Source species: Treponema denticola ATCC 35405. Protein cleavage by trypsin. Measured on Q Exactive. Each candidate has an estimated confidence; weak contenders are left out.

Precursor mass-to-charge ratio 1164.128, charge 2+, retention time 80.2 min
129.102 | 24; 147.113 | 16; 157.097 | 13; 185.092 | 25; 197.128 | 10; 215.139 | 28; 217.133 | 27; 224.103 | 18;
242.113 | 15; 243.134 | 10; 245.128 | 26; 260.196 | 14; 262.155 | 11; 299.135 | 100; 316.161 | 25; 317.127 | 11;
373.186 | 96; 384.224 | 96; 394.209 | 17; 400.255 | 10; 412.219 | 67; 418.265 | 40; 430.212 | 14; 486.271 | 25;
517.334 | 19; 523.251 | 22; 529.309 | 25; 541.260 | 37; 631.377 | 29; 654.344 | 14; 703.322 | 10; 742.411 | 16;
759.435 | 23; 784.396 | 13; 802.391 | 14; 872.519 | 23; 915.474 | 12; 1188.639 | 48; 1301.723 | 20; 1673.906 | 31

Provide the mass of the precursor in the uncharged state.
It comes to 2326.241 Da, via (m/z − 1.00728) × 2.

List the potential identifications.
EIPSGGLPFQIGC[Carbamidomethyl]VIQNVGTLK
Assignment confidence: confident

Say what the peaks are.
129.102 -> y1-H2O, 147.113 -> y1, 215.139 -> a2, 224.103 -> internal PSG-H2O, 242.113 -> internal PSG, 243.134 -> b2, 260.196 -> y2, 299.135 -> internal PSGG, 317.127 -> internal GC[Carbamidomethyl]V, 373.186 -> internal PFQ, 400.255 -> y4-H2O, 412.219 -> internal PSGGL, 418.265 -> y4, 430.212 -> internal IGC[Carbamidomethyl]V, 486.271 -> internal LPFQ, 517.334 -> y5, 523.251 -> b6-H2O, 541.260 -> b6, 631.377 -> y6, 654.344 -> b7, 703.322 -> internal PFQIGC[Carbamidomethyl], 742.411 -> y7-NH3, 759.435 -> y7, 872.519 -> y8, 1188.639 -> y11, 1301.723 -> y12, 1673.906 -> y15

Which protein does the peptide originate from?
Ion-translocating oxidoreductase complex subunit C (nqrA, Q73PG1), residues 257 to 278.

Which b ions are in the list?
b2, b6 and b7.

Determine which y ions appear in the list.
y1, y2, y4, y5, y6, y7, y8, y11, y12 and y15.

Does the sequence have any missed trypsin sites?
No missed sites.